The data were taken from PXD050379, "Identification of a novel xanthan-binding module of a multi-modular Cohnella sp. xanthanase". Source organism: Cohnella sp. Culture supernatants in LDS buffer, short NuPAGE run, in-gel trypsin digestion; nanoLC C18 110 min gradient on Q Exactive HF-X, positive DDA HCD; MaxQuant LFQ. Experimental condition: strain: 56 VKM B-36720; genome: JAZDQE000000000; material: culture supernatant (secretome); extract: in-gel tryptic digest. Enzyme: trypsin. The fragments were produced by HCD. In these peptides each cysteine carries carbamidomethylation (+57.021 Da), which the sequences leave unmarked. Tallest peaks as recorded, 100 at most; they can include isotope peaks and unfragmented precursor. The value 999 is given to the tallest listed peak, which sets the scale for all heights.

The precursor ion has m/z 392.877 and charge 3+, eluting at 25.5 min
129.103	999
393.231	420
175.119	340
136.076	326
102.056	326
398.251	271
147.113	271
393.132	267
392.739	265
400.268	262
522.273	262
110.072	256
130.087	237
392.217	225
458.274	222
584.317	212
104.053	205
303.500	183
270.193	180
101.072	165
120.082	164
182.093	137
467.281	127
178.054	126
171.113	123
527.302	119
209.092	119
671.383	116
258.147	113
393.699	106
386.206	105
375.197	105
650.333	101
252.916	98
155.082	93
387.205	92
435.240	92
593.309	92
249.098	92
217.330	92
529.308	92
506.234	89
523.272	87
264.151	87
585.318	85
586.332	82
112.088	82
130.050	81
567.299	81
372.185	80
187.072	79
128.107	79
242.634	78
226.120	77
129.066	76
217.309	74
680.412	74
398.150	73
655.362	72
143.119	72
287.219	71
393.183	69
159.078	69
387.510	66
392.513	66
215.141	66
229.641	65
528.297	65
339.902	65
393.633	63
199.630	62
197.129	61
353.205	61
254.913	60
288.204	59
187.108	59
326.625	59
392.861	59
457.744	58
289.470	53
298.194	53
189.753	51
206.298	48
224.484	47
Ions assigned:
175.119	y1+
288.204	y2+
435.240	y3+
522.273	y4+
593.309	y5+
650.333	y6+
270.193	b2+
398.251	b3+
199.630	b3++
527.302	b4+
264.151	b4++
584.317	b5+
655.362	b6+
458.274	y4-CH4SO+
529.308	y5-CH4SO+
586.332	y6-CH4SO+
567.299	b5-NH3+
101.072	Imm-Q
102.056	Imm-E
104.053	Imm-M
112.088	Imm-R-NH3
523.272	y4+ isotope
585.318	b5+ isotope
Likeliest peptide: RIQEGASM(ox)LR, confident
Mods: oxidation on M8
Chemical formula: C47H85N17O16S
Theoretical neutral mass: 1175.6081 Da
Bonds covered: 8 of 9
Observed mass: 1175.609 Da
Order not shown by the fragments: R1-I2